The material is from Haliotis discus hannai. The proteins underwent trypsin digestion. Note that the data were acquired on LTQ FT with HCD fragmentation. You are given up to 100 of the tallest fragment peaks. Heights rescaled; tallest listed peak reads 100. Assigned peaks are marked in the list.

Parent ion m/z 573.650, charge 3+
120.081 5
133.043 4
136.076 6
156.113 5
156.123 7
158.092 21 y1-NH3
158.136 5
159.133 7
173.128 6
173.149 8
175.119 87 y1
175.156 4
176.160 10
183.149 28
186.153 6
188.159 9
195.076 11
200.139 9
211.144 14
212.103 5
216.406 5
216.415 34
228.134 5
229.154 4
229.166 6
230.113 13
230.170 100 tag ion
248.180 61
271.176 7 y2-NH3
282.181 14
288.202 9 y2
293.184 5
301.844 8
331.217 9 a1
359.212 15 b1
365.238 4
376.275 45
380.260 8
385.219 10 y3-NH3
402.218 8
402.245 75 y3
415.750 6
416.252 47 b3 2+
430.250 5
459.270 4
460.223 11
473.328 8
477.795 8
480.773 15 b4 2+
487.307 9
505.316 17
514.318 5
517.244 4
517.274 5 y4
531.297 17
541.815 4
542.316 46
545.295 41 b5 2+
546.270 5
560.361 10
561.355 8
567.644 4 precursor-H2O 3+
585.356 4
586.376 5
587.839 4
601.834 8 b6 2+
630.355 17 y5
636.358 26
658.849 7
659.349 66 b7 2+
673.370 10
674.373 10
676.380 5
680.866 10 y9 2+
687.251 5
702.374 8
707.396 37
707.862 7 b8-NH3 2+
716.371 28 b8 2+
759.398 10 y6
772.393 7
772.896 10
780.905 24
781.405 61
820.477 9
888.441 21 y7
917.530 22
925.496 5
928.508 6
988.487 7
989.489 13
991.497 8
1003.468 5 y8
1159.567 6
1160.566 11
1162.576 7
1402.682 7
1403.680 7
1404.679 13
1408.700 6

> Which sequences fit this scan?
[TMT6plex]-EK[TMT6plex]DEEIDNIR, 0.99

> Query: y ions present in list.
y1, y2, y3, y4, y5, y6, y7, y8 and y9.

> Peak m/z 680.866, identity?
Peak m/z 680.866 -> y9 2+: the last 9 residues (KDEEIDNIR), charge 2+.

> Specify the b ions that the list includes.
b1, b3, b4, b5, b6, b7 and b8.

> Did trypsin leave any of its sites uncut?
1, located after K2.